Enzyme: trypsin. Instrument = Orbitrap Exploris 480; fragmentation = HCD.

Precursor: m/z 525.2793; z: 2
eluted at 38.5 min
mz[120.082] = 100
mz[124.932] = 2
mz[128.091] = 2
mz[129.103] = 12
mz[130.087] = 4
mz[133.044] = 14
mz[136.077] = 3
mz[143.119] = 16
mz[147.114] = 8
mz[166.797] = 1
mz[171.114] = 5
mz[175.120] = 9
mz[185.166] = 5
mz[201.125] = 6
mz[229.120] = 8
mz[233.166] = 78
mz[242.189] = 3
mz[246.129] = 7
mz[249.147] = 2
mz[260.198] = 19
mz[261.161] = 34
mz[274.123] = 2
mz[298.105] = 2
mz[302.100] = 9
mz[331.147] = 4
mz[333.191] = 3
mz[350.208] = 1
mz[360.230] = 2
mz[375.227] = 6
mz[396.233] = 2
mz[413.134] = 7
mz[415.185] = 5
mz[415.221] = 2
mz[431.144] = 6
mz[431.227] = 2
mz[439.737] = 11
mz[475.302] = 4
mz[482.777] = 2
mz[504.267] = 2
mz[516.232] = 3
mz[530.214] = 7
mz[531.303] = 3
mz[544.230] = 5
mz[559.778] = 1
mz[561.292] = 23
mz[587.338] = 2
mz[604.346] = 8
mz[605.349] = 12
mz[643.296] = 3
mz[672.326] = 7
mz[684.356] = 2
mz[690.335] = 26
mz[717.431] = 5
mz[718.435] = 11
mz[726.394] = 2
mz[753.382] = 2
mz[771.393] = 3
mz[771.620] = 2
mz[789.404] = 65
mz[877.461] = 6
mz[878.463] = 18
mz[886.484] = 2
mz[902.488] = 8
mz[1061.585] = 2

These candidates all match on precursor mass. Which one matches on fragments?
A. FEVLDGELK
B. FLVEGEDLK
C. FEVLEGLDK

B, FLVEGEDLK. Matches (b and y ions) = 4 for A, 10 for B and 4 for C.

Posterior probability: 0.99
Annotation: imm. F 120.082 | y1-H2O 129.103 | y1-NH3 130.087 | y1 147.114 | internal VE-CO 201.125 | internal VE 229.120 | a2 233.166 | y2-H2O 242.189 | y2 260.198 | b2 261.161 | internal GED 302.100 | b3 360.230 | y3 375.227 | internal VEGE 415.185 | internal EGED 431.144 | y4 504.267 | y5 561.292 | y6-H2O 672.326 | y6 690.335 | y7-H2O 771.393 | y7 789.404 | y8 902.488